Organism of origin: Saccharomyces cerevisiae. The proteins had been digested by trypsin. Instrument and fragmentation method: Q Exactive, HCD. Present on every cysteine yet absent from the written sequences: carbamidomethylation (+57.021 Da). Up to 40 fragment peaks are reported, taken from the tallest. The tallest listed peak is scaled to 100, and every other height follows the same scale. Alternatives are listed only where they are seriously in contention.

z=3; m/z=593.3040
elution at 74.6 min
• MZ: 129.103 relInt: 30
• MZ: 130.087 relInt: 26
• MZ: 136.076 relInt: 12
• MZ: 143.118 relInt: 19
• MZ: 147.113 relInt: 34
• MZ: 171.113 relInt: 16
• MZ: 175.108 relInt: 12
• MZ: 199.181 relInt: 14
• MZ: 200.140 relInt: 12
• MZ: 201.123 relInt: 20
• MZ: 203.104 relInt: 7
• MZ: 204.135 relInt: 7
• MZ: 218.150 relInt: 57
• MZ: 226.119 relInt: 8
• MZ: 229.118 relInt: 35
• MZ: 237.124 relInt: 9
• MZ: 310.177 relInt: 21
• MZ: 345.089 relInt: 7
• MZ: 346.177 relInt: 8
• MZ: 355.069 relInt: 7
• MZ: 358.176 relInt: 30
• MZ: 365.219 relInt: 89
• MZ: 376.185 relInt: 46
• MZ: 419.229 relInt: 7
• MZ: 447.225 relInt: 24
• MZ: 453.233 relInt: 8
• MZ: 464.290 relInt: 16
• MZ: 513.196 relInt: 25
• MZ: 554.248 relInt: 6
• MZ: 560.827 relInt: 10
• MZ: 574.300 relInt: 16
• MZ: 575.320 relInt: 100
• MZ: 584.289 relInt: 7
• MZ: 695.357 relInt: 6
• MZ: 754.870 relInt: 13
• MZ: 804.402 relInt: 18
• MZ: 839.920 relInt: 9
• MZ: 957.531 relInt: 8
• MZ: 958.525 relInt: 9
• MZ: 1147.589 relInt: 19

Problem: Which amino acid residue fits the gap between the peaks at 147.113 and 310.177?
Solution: The step is 163.064; tyrosine (Y) has residue mass 163.063 and matches it.

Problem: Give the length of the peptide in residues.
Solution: 15 residues long.

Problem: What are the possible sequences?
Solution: VAVNLNKEENIEDYK (prob. 0.99)

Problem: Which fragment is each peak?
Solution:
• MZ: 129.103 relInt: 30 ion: y1-H2O
• MZ: 130.087 relInt: 26 ion: y1-NH3
• MZ: 136.076 relInt: 12 ion: imm Y
• MZ: 143.118 relInt: 19 ion: a2
• MZ: 147.113 relInt: 34 ion: y1
• MZ: 171.113 relInt: 16 ion: b2
• MZ: 175.108 relInt: 12 ion: unknown
• MZ: 199.181 relInt: 14 ion: unknown
• MZ: 200.140 relInt: 12 ion: unknown
• MZ: 201.123 relInt: 20 ion: unknown
• MZ: 203.104 relInt: 7 ion: unknown
• MZ: 204.135 relInt: 7 ion: unknown
• MZ: 218.150 relInt: 57 ion: unknown
• MZ: 226.119 relInt: 8 ion: unknown
• MZ: 229.118 relInt: 35 ion: unknown
• MZ: 237.124 relInt: 9 ion: unknown
• MZ: 310.177 relInt: 21 ion: y2
• MZ: 345.089 relInt: 7 ion: unknown
• MZ: 346.177 relInt: 8 ion: unknown
• MZ: 355.069 relInt: 7 ion: unknown
• MZ: 358.176 relInt: 30 ion: unknown
• MZ: 365.219 relInt: 89 ion: unknown
• MZ: 376.185 relInt: 46 ion: unknown
• MZ: 419.229 relInt: 7 ion: unknown
• MZ: 447.225 relInt: 24 ion: unknown
• MZ: 453.233 relInt: 8 ion: unknown
• MZ: 464.290 relInt: 16 ion: unknown
• MZ: 513.196 relInt: 25 ion: unknown
• MZ: 554.248 relInt: 6 ion: y4
• MZ: 560.827 relInt: 10 ion: unknown
• MZ: 574.300 relInt: 16 ion: unknown
• MZ: 575.320 relInt: 100 ion: unknown
• MZ: 584.289 relInt: 7 ion: y9++
• MZ: 695.357 relInt: 6 ion: unknown
• MZ: 754.870 relInt: 13 ion: y12++
• MZ: 804.402 relInt: 18 ion: y13++
• MZ: 839.920 relInt: 9 ion: y14++
• MZ: 957.531 relInt: 8 ion: unknown
• MZ: 958.525 relInt: 9 ion: unknown
• MZ: 1147.589 relInt: 19 ion: unknown

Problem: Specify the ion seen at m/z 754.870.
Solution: m/z 754.870 is due to y12++, that is, the last 12 residues (NLNKEENIEDYK), charge 2+.

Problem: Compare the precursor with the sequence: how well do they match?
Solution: By calculation the m/z is 593.3037, which means an error of +0.4 ppm.

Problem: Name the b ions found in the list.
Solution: b2.